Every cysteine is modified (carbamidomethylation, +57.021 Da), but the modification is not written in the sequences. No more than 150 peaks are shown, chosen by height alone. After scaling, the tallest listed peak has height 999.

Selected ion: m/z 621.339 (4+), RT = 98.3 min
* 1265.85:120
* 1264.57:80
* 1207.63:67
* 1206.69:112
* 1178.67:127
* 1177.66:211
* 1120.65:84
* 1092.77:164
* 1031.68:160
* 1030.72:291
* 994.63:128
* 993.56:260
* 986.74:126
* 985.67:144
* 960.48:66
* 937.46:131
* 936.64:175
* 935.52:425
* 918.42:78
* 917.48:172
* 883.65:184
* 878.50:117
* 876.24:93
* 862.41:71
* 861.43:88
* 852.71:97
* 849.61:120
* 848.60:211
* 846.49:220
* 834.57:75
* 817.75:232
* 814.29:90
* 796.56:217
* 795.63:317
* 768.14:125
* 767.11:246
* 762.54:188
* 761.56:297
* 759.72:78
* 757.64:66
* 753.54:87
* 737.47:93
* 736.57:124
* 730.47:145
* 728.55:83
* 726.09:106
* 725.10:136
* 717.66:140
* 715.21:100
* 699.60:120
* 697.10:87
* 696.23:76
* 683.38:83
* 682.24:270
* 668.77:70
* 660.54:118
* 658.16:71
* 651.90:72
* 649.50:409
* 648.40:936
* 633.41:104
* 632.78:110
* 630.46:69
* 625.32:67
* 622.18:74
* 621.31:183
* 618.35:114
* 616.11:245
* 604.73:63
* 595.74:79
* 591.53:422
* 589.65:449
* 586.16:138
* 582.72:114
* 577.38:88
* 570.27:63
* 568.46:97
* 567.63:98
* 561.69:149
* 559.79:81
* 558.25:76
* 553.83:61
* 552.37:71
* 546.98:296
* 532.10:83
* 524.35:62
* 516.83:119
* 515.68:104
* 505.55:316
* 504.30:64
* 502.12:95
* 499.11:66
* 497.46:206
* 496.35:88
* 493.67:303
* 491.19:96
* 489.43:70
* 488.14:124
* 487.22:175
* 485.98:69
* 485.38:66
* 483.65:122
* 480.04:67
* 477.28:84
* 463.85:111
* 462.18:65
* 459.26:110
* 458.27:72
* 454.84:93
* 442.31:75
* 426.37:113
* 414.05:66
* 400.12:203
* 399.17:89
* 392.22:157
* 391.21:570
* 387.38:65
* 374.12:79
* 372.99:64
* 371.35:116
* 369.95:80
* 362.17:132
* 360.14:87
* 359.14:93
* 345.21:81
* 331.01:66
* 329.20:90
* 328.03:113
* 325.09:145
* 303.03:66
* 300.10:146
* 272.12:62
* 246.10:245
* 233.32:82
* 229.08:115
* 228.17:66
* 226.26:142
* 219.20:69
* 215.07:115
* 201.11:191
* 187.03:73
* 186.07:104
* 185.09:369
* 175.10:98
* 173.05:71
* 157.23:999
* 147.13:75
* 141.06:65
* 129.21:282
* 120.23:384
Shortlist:
1. AIDAAGHPALLFVDGVSSIGSLPFK, 0.99
Share of listed intensity explained: 38%; Backbone bonds with an ion: 17 of 24; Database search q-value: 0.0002; Measured neutral mass: 2481.327 Da
Interpreted peaks:
* 147.13 = y1
* 391.21 = y3
* 504.30 = y4
* 591.53 = y5
* 648.40 = y6
* 761.56 = y7
* 848.60 = y8
* 935.52 = y9
* 1206.69 = y12
* 185.09 = b2
* 300.10 = b3
* 371.35 = b4
* 442.31 = b5
* 499.11 = b6
* 1030.72 = b11
* 1177.66 = b12
* 589.65 = b12++
* 725.10 = b15++
* 861.43 = b18++
* 129.21 = y1-H2O
* 618.35 = b7-H2O
* 157.23 = a2
* 917.48 = b10 or y9-H2O
* 120.23 = imm F
* 392.22 = y3 isotope
* 649.50 = y6 isotope
* 762.54 = y7 isotope
* 849.61 = y8 isotope
* 936.64 = y9 isotope
* 1031.68 = b11 isotope
* 1178.67 = b12 isotope
* 1207.63 = y12 isotope

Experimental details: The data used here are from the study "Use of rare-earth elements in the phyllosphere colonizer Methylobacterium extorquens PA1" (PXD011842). Source organism: Methylorubrum extorquens PA1. The sample: strain: PA1; material: bacterial cells. Digestion enzyme: trypsin. Precursors were fragmented using HCD; instrument: Orbitrap Fusion. MS2 resolution: low (0.5 m/z tolerance).